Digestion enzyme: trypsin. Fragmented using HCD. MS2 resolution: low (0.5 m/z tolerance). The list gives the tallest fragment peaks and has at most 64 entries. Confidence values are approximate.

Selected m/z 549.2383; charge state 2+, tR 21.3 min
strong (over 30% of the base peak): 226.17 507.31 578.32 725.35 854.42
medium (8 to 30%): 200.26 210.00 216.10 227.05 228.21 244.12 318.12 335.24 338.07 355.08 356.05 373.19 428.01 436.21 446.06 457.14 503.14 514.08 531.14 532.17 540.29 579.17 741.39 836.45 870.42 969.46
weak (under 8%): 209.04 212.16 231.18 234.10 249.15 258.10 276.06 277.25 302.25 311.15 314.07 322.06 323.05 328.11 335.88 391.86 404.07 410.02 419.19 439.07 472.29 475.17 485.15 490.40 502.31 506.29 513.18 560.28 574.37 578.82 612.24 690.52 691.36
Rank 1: QDEFAATC[+57.0215]R
Conf.: almost certain, 99%
Modified residues: carbamidomethylation on C8
Chemical formula: C44H68N14O17S
Theoretical neutral mass: 1096.4608 Da
Precursor mass error: +1.2 ppm
Cleavages seen: 7 of 8
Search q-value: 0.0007
Residues whose order the peaks leave open: C8-R9
Assigned peaks:
y2: 335.24
y3: 436.21
y4: 507.31
y5: 578.32
y6: 725.35
y7: 854.42
y7++: 428.01
y8: 969.46
b2: 244.12
b3: 373.19
y2-NH3: 318.12
y5-H2O: 560.28
y7-H2O: 836.45
b2-H2O: 226.17
b3-H2O: 355.08
b3-NH3: 356.05
b4-H2O: 502.31
b4-NH3: 503.14
a2: 216.10
p-H2O++: 540.29